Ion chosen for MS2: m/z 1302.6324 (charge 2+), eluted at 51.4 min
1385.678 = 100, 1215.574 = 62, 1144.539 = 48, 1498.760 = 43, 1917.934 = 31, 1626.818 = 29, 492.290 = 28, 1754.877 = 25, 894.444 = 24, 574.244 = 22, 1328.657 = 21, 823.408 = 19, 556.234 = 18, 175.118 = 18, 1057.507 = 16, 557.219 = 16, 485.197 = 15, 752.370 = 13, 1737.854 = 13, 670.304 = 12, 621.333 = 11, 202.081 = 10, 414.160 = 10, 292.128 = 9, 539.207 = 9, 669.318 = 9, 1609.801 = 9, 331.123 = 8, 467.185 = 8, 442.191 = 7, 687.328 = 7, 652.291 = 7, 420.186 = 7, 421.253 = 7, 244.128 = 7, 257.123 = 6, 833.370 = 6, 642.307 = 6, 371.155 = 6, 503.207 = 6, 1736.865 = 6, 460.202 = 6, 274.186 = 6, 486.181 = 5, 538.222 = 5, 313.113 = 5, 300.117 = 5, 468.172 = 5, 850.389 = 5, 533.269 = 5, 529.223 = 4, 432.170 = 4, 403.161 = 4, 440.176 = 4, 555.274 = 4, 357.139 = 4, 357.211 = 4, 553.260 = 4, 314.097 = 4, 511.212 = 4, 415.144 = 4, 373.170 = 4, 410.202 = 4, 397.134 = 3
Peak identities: y(1) (175.12), b(2) (202.08), internal TAA (244.13), internal QQ (257.12), y(2) (274.19), internal YQ (292.13), b(3)-H2O (313.11), b(3)-NH3 (314.10), b(3) (331.12), internal TAAL (357.21), internal ETAA (373.17), internal AAME (403.16), b(4)-H2O (414.16), b(4)-NH3 (415.14), internal YQQ (420.19), y(3) (421.25), b(4) (432.17), b(5)-H2O (485.20), b(5)-NH3 (486.18), y(4) (492.29), b(5) (503.21), internal LYQQ (533.27), b(6)-H2O (556.23), b(6)-NH3 (557.22), b(6) (574.24), y(5) (621.33), b(7)-H2O (669.32), b(7)-NH3 (670.30), b(7) (687.33), y(6) (752.37), y(7) (823.41), b(8)-NH3 (833.37), b(8) (850.39), y(8) (894.44), y(9) (1057.51), y(10) (1144.54), y(11) (1215.57), y(12) (1328.66), y(13) (1385.68), y(14) (1498.76), y(15)-NH3 (1609.80), y(15) (1626.82), y(16)-H2O (1736.87), y(16)-NH3 (1737.85), y(16) (1754.88), y(17) (1917.93)
Candidate: NSETAALYQQLGLASYAAMEAFVR (99%)
Modified residues: none
Theoretical neutral mass: 2603.2690 Da
Precursor error: -7.2 ppm
Matched intensity: 88%
Backbone bonds with an ion: 22 of 23
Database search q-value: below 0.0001
Protein match: Glucosamine-6-phosphate deaminase (Fjoh_2381, A5FHB8)
Residues: 616-639
Species: Flavobacterium johnsoniae
Residues whose order the peaks leave open: N1-S2

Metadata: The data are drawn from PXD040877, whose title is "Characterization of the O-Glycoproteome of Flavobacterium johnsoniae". The sample was obtained from Flavobacterium johnsoniae UW101. Sample conditions: strain: UW101; material: soluble fraction; extract: SDS-PAGE gel bands, trypsin digest. The proteins were cleaved with trypsin. MS used: Orbitrap Fusion Lumos.